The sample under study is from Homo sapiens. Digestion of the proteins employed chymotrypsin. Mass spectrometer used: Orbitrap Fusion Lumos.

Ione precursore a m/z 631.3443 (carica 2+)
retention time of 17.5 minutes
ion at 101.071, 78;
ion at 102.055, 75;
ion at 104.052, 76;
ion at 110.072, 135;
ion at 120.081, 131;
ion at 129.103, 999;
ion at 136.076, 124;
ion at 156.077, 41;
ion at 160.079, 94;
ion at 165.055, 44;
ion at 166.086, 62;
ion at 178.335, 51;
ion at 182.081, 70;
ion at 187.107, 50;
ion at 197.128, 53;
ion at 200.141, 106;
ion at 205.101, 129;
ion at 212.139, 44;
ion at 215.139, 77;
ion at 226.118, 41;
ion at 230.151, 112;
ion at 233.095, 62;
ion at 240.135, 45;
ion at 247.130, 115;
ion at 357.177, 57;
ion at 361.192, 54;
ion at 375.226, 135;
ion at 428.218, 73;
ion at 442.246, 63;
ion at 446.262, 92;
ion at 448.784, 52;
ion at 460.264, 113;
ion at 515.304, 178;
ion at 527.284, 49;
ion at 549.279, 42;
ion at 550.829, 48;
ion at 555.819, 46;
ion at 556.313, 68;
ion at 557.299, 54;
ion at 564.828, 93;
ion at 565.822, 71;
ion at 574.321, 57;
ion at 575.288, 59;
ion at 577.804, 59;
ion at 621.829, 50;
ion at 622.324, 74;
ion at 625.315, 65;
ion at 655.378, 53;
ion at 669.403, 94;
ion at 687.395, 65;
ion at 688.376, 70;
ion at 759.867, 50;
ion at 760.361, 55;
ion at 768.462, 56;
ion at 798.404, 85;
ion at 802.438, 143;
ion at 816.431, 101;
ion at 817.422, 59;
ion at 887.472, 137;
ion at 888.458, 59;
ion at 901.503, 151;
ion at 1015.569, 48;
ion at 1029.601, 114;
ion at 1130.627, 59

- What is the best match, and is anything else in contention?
  MTKVDLQAKLD
Chance of being right: 0.99
Other candidates: none

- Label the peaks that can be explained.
  - y2, 247.130
- y3, 375.226
- y4, 446.262
- y5, 574.321
- y7, 802.438
- y8, 901.503
- y9, 1029.601
- y9++, 515.304
- y10++, 565.822
- b2, 233.095
- b3, 361.192
- b4, 460.264
- b5, 575.288
- b6, 688.376
- b7, 816.431
- b8, 887.472
- b9, 1015.569
- b10++, 564.828
- y5-H2O, 556.313
- y5-NH3, 557.299
- y6-H2O, 669.403
- b4-H2O, 442.246
- b10-H2O++, 555.819
- a2, 205.101
- internal AK, 200.141
- internal TK-H2O, 212.139
- internal TK, 230.151
- internal DLQ, 357.177
- internal DLQA, 428.218
- imm. Q, 101.071
- imm. M, 104.052

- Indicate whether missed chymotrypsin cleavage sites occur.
  The sequence shows 2: after L6 and L10.